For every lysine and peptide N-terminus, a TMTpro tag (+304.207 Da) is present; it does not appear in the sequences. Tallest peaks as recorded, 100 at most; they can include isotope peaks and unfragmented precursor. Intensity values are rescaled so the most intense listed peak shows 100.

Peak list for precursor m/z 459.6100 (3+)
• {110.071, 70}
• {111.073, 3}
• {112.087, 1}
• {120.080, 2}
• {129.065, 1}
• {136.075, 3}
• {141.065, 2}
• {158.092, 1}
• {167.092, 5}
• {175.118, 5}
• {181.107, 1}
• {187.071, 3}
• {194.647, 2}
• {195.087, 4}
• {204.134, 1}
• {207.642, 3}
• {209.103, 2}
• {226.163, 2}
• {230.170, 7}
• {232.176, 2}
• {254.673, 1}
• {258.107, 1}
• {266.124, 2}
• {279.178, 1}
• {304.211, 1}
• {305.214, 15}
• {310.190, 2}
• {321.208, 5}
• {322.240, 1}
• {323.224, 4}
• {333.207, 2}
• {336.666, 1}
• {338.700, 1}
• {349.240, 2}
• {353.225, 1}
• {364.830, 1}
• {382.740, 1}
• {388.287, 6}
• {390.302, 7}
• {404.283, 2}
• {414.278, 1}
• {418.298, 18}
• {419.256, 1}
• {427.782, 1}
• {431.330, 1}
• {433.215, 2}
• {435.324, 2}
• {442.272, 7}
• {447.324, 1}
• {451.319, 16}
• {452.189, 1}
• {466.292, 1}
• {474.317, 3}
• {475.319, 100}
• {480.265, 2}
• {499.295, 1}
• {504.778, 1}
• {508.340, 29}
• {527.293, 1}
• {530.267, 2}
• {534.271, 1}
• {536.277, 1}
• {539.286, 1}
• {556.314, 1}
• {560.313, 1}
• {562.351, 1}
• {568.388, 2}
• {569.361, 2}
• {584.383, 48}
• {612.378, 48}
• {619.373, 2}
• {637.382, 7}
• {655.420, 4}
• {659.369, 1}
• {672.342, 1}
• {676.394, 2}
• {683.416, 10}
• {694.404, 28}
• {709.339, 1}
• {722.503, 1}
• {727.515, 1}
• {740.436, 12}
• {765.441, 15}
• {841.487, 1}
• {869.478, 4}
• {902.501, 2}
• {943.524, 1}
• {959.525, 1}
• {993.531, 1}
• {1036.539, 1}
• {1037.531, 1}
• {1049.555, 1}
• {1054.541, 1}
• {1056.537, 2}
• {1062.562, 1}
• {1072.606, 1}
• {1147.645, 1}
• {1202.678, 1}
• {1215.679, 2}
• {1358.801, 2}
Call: LGHAGEGK 0.99
Modified residues: only the fixed ones | Formula: C48[13C]14H103N13[15N]4O17 | Monoisotopic mass: 1375.8069 Da | Matched intensity: 80% | Backbone bonds with an ion: 7 of 7 | Neutral mass: 1375.808 Da
Fragment assignments: 110.071 -> imm(H), 111.073 -> imm(H) M+1, 129.065 -> int. AG, 167.092 -> int. GH-CO, 181.107 -> int. HA-CO, 187.071 -> int. GE, 195.087 -> int. GH, 209.103 -> int. HA, 226.163 -> y1++, 254.673 -> y2++, 258.107 -> int. AGE, 266.124 -> int. GHA, 305.214 -> cleaved tag, 310.190 -> y3-H2O++, 333.207 -> b4-H2O++, 338.700 -> y4-H2O++, 390.302 -> a1+, 418.298 -> b1+, 447.324 -> a2+, 451.319 -> y1+, 475.319 -> b2+, 480.265 -> y7++, 508.340 -> y2+, 584.383 -> a3+, 612.378 -> b3+, 619.373 -> y3-H2O+, 637.382 -> y3+, 655.420 -> a4+, 676.394 -> y4-H2O+, 683.416 -> b4+, 694.404 -> y4+, 740.436 -> b5+, 765.441 -> y5+, 841.487 -> a6+, 869.478 -> b6+, 902.501 -> y6+, 959.525 -> y7+

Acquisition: Origin (species): Mus musculus. Recorded for this sample: strain: C57BL/6J; genotype: wild type; mixed in run: ages 6, 15, 24 and 30 months. The peptides result from digestion with trypsin. The spectra were recorded on Orbitrap Fusion Lumos.